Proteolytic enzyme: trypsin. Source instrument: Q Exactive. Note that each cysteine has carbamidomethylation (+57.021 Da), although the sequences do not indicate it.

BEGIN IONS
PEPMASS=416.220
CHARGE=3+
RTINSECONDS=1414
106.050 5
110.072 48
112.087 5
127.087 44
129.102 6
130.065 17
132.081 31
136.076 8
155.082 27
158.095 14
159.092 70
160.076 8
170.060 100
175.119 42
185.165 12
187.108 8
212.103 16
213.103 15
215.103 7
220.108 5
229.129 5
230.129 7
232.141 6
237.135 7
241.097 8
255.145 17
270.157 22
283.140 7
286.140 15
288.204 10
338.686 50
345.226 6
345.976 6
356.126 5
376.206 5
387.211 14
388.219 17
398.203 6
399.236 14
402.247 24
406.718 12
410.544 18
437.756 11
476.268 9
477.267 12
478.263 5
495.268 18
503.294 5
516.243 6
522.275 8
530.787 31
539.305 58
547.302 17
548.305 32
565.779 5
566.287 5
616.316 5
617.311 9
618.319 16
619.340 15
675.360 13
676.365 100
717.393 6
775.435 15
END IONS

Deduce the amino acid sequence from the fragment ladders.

Precursor record: m/z 416.220 | charge 3+ | neutral mass 1245.638 Da.

The y series goes from the C-terminus, and its starting value is water plus a proton (19.018):
y1 175.119: +156.101 = R
y2 288.204: +113.085 = L/I
y3 402.247: +114.043 = N
y4 539.305: +137.058 = H
y5 676.365: +137.060 = H
y6 775.435: +99.070 = V
Step from the final y ion to the whole peptide (MH+): 471.21 = a stretch that the mass alone does not identify

These steps get as far as {471.21}VHHNLR, leaving the gaps open. L stands for leucine or isoleucine, which have the same mass.

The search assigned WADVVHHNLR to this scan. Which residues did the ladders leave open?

471.21: WADV, 471.212 by calculation
Peptide mass: 1245.637 Da (calculated).

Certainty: firm, 99%
Fragment assignments:
m/z 110.072: H immonium
m/z 112.087: R-NH3 immonium
m/z 158.095: y1-NH3
m/z 159.092: W immonium
m/z 175.119: y1
m/z 187.108: DV-CO internal
m/z 215.103: DV internal
m/z 230.129: a2
m/z 237.135: VH internal
m/z 270.157: y4++
m/z 286.140: ADV internal
m/z 288.204: y2
m/z 338.686: y5++
m/z 388.219: y6++
m/z 402.247: y3
m/z 410.544: precursor-NH3+++
m/z 437.756: y7++
m/z 495.268: y8++
m/z 522.275: y4-NH3
m/z 530.787: y9++
m/z 539.305: y4
m/z 676.365: y5
m/z 775.435: y6